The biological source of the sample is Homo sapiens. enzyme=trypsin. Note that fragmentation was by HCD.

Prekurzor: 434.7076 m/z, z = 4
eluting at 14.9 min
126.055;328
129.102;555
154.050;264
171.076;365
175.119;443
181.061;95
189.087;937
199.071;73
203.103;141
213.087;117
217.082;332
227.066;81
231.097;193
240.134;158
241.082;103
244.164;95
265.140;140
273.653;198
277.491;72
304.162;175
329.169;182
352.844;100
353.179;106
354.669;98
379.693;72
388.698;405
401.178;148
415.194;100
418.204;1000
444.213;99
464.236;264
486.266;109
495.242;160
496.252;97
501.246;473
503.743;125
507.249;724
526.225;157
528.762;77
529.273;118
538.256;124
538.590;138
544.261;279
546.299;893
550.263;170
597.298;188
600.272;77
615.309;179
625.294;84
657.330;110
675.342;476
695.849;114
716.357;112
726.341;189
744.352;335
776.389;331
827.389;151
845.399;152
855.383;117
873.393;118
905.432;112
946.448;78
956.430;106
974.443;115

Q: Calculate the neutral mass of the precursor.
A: Neutral mass = 4 × (m/z − 1.00728) = 1734.801 Da.

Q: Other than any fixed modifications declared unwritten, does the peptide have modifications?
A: Yes, as follows: deamidation on Q10.

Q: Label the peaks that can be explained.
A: 175.119 = y1, 189.087 = a2, 199.071 = b2-H2O, 203.103 = int(TE-CO), 213.087 = int(TE-H2O), 217.082 = b2, 231.097 = int(TE), 265.140 = y4-NH3(2+), 273.653 = y4(2+), 304.162 = y2, 329.169 = y5-H2O(2+), 379.693 = y6-H2O(2+), 388.698 = y6(2+), 401.178 = y3-NH3, 415.194 = int(EER), 418.204 = y3, 444.213 = y7-H2O(2+), 464.236 = y11(3+), 486.266 = int(ERVT), 503.743 = y8(2+), 507.249 = y12(3+), 529.273 = y4-NH3, 546.299 = y4, 550.263 = y13(3+), 657.330 = y5-H2O, 675.342 = y5, 695.849 = y11(2+), 776.389 = y6, 905.432 = y7

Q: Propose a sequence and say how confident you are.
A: SEEERVTETQ(+0.98)KNER
Est. probability: 99%

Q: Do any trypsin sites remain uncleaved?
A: Yes, 2; the enzyme did not cut after R5 and K11.